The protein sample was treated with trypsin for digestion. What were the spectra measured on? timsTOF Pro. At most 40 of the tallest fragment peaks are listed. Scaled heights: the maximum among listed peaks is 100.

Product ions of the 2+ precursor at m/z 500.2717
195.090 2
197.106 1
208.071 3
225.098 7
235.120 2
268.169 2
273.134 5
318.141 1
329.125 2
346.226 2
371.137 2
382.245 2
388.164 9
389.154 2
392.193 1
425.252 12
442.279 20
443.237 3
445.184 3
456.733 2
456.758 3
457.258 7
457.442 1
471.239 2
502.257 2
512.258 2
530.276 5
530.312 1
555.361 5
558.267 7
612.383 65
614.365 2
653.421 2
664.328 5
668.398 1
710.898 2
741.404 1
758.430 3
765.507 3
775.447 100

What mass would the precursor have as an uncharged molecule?
The expression (m/z − 1.00728) × 2 evaluates to 998.529 Da.

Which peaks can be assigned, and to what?
197.106 -> a(2) | 225.098 -> b(2) | 388.164 -> b(3) | 425.252 -> y(4)-NH3 | 442.279 -> y(4) | 445.184 -> b(4) | 456.758 -> y(8)^2 | 471.239 -> internal HYGL | 530.276 -> a(5) | 555.361 -> y(5) | 558.267 -> b(5) | 612.383 -> y(6) | 775.447 -> y(7)

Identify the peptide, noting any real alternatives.
#1 SHYGLPLGR [0.99]

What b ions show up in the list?
b2, b3, b4 and b5.

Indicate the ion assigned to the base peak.
What appears at m/z 775.447 is y(7), namely the last 7 residues (YGLPLGR), charge 1+.

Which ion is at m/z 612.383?
At m/z 612.383 the ion is y(6), which denotes the last 6 residues (GLPLGR), charge 1+.